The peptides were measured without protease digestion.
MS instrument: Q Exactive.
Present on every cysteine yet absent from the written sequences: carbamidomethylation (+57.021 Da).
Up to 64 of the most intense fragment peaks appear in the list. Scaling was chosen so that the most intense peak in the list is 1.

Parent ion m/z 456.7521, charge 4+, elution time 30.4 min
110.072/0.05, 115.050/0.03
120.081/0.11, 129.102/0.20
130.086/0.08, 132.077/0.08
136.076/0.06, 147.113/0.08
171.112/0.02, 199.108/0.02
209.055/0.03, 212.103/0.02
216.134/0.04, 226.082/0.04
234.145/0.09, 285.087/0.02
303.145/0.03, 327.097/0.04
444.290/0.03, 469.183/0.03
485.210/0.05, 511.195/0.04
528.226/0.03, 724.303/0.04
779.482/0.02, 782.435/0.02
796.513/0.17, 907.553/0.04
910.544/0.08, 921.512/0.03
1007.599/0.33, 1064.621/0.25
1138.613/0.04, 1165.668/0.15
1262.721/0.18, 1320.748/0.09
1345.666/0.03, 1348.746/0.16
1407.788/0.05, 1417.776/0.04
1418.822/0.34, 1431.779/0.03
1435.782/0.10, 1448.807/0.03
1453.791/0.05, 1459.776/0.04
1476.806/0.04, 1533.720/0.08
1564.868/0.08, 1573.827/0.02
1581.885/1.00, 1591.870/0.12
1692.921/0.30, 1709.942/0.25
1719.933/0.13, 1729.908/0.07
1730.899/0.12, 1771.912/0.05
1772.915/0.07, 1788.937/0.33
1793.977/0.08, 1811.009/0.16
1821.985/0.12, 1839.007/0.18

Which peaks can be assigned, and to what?
y1 at 147.113, y2 at 234.145, y8 at 910.544, y9 at 1007.599, y10 at 1064.621, y11 at 1165.668, y12 at 1262.721, y13 at 1418.822, y14 at 1581.885, y15 at 1709.942, y1-H2O at 129.102, y1-NH3 at 130.086, y2-H2O at 216.134, y7-NH3 at 779.482, y14-NH3 at 1564.868, y14-H2O^2 at 782.435, y15-NH3 at 1692.921, b2-NH3 at 226.082, b14-NH3 at 1573.827, int PT-CO at 171.112, int PT at 199.108, int PN at 212.103, immonium Y at 136.076

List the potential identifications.
1. NQYRPTGPNPRVPLSK: 99%

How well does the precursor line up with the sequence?
Calculated m/z: 456.7523; error: -0.5 ppm.